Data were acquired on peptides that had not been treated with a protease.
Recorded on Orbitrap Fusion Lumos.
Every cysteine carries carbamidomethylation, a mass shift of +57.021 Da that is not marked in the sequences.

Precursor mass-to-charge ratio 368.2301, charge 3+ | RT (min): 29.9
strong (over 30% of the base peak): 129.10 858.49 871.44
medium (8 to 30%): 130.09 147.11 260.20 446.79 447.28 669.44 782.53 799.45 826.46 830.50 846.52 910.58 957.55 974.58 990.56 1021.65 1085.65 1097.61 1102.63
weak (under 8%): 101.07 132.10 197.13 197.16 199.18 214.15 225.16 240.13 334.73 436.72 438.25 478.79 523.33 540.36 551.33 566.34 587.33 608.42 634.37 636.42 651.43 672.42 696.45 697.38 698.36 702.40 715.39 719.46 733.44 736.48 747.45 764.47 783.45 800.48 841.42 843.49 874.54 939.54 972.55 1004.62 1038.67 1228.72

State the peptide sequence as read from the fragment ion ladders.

Precursor m/z = 368.2301, charge = 3+, neutral mass = 1101.668 Da.

Starting from water plus a proton (19.018), the y series reads from the C-terminus:
y1 147.11: +128.09 = K
y2 260.20: +113.09 = L/I
y? 733.44: +473.24 = an unresolved gap
y? 846.52: +113.08 = L/I
y? 974.58: +128.06 = Q
From the end of the y ladder to the whole peptide (MH+): 128.10 = K

The b series goes from the N-terminus, and its starting value is a proton (1.007):
b? 696.45: +695.44 = an unresolved gap
b? 843.49: +147.04 = M(+15.99)
Delta (MH+ - H2O - last b): 241.18 = perhaps K + L/I (order unknown)

Between the cleavages of b 696.45 and y 733.44, by the precursor mass: 326.21 = an unresolved gap

Putting the steps together: KQL(326.21 Da)M(ox)LK. This is not a full sequence. Any L could be I.

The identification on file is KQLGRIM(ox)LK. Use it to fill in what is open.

- GRI: calculated 326.207, observed 326.21
Peptide mass: 1101.669 Da (calculated).

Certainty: almost certain
Annotation:
ion	m/z
imm Q	101.07
y1-H2O	129.10
y1-NH3	130.09
y1	147.11
b2-NH3	240.13
y2	260.20
b8^2	478.79
b5-NH3	566.34
y6-CH4SO	669.44
b6	696.45
y6	733.44
b7-NH3	826.46
b7	843.49
y7	846.52
y8-CH4SO	910.58
b8-NH3	939.54
y8-NH3	957.55
y8	974.58